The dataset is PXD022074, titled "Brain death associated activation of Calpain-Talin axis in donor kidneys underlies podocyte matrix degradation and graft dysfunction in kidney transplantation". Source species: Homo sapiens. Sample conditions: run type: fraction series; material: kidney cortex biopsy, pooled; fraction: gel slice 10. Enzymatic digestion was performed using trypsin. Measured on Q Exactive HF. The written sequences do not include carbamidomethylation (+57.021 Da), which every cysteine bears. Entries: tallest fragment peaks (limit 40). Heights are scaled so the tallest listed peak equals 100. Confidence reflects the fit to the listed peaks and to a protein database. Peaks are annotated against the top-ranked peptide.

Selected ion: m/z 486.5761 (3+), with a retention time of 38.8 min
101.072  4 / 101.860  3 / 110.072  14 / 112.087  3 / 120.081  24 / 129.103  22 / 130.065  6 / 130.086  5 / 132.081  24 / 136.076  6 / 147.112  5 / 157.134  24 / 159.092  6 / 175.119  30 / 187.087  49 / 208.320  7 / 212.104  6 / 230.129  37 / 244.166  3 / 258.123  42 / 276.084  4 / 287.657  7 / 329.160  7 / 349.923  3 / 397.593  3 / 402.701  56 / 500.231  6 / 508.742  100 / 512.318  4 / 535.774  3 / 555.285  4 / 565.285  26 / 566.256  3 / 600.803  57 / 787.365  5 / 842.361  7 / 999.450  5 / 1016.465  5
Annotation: 175.119 -> y1, 287.657 -> y4++, 402.701 -> y6++, 1016.465 -> y8, 508.742 -> y8++, 565.285 -> y9++, 600.803 -> y10++, 258.123 -> b2, 329.160 -> b3, 787.365 -> y6-NH3, 999.450 -> y8-NH3, 500.231 -> y8-NH3++, 230.129 -> a2, 101.072 -> immonium Q, 112.087 -> immonium R-NH3, 159.092 -> immonium W
Plausible peptides:
#1 AWAIPDTEQRDR (0.99)
Modifications: none | Mass error: +0.4 ppm | Cleavages seen: 6 of 11 | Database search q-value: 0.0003 | Organism: Homo sapiens | Neutral mass: 1456.706 Da